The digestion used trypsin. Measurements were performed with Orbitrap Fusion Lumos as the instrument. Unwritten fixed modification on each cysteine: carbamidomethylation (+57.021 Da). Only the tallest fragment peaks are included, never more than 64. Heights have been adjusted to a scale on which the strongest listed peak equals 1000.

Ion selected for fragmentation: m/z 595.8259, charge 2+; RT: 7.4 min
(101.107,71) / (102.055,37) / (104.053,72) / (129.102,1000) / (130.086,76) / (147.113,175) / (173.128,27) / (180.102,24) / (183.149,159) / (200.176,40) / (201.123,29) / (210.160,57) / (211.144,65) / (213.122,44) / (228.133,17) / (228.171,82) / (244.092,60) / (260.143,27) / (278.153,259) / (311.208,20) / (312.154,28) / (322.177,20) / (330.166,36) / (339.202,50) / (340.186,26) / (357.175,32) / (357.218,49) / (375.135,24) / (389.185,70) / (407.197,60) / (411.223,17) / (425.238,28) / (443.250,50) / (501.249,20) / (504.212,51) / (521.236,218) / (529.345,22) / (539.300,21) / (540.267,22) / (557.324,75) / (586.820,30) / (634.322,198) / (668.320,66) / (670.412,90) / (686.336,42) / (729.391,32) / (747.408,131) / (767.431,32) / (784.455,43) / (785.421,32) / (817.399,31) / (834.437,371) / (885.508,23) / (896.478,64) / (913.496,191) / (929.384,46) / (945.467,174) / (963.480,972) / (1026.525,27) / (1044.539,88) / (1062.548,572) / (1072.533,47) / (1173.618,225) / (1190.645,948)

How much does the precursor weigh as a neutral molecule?
Result 1189.637 Da; calc: (m/z − 1.00728) × 2.

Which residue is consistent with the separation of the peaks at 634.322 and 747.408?
The gap amounts to 113.086; the matching residue is leucine or isoleucine (L/I) at residue mass 113.084.

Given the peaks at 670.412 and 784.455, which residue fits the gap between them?
The separation is 114.043, consistent with asparagine (N) at residue mass 114.043.

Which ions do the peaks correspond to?
147.11 [y1 +K] | 278.15 [y2 +M] | 407.20 [y3 +E] | 521.24 [y4 +N] | 634.32 [y5 +L] | 747.41 [y6 +L] | 834.44 [y7 +S] | 963.48 [y8 +E] | 1062.55 [y9 +V] | 228.17 [b2 +KV] | 557.32 [b5 +ESL] | 670.41 [b6 +L] | 784.46 [b7 +N] | 913.50 [b8 +E] | 1044.54 [b9 +M] | 129.10 [y1-18] | 130.09 [y1-17] | 260.14 [y2-18] | 389.19 [y3-18] | 504.21 [y4-17] | 729.39 [y6-18] | 945.47 [y8-18] | 210.16 [b2-18] | 211.14 [b2-17] | 339.20 [b3-18] | 340.19 [b3-17] | 767.43 [b7-17] | 896.48 [b8-17] | 1026.53 [b9-18] | 101.11 [a1] | 200.18 [a2] | 885.51 [a8] | 586.82 [precursor-18^2] | 1190.65 [precursor] | 173.13 [internal SL-28] | 201.12 [internal SL] | 228.13 [internal LN] | 244.09 [internal NE] | 312.15 [internal ESL-18] | 330.17 [internal ESL] | 357.18 [internal LNE] | 375.14 [internal NEM] | 443.25 [internal ESLL] | 102.06 [immonium E] | 104.05 [immonium M]

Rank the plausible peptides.
  KVESLLNEMK - 99%

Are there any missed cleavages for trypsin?
1 in total, after K1.

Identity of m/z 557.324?
The ion b5 gives the peak at m/z 557.324; it corresponds to the first 5 residues (KVESL), charge 1+.